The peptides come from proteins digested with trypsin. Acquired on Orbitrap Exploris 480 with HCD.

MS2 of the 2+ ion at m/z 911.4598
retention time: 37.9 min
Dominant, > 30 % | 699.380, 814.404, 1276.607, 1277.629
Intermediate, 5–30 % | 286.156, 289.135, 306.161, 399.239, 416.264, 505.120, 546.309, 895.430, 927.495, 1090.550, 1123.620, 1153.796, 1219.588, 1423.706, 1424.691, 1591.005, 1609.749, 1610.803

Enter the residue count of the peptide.
15 residues in total.

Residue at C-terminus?
Arginine (R)

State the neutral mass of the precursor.
With 1.00728 as the proton mass, (m/z − 1.00728) × 2 = 1820.905 Da.

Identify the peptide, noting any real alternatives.
1. IVWFGEYLDPADIQR, 0.99

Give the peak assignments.
y3 (416.26), y6 (699.38), y7 (814.40), y8 (927.50), y9 (1090.55), y10 (1219.59), y11 (1276.61), y12 (1423.71), y13 (1609.75), b3 (399.24), b4 (546.31), b7 (895.43), y2-NH3 (286.16)

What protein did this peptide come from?
NAD-dependent protein deacylase (cobB, Q1D737), residues 155 to 169.

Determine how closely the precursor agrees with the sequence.
Theoretical m/z 911.4621; mass error -2.6 ppm.

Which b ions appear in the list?
b3, b4 and b7.